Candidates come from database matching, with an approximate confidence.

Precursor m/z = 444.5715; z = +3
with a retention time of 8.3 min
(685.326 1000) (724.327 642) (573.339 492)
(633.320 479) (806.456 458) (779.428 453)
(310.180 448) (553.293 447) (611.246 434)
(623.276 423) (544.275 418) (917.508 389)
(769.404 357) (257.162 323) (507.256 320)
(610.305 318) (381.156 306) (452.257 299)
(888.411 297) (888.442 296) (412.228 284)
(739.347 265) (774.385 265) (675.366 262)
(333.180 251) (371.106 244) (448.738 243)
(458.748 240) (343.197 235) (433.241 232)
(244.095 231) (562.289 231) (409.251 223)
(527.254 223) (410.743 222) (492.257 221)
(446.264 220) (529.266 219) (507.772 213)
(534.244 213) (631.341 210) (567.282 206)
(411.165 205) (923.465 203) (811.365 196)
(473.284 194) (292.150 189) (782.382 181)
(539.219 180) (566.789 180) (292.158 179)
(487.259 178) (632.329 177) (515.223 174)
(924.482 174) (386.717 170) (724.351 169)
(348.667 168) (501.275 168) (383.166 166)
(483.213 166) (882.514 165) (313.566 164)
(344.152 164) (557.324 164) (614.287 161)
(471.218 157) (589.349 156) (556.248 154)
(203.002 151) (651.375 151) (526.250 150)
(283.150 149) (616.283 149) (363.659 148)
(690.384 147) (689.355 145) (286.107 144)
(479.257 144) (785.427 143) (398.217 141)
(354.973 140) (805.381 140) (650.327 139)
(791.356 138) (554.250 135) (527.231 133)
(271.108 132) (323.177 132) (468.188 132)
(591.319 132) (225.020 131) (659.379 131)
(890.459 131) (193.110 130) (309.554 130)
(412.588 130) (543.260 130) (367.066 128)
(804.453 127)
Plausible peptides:
1. AKTDHGAEIVYK 0.90
Chemical formula: C59H94N16O19
Precursor mass error: +3.4 ppm
Intensity explained: 11%
Backbone bonds with an ion: 7 of 11
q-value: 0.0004
Source protein: Microtubule-associated protein tau (MAPT, P10636)
Measured neutral mass: 1330.693 Da
What each peak is: y2+ +YK 310.180; y3+ +V 409.251; y5+ +EI 651.375; y7+ +GA 779.428; y8++ +H 458.748; y10++ +TD 566.789; b6+ 610.305; b9+ +AEI 923.465; y9-H2O++ 507.256

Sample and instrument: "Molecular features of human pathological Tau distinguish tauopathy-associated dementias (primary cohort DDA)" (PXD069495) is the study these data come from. Species of origin: Homo sapiens. The sample: material: cerebral cortex; clinical group: Alzheimer disease; extract: sarkosyl-insoluble fraction. Proteolysis: trypsin. Acquisition was done on timsTOF Pro.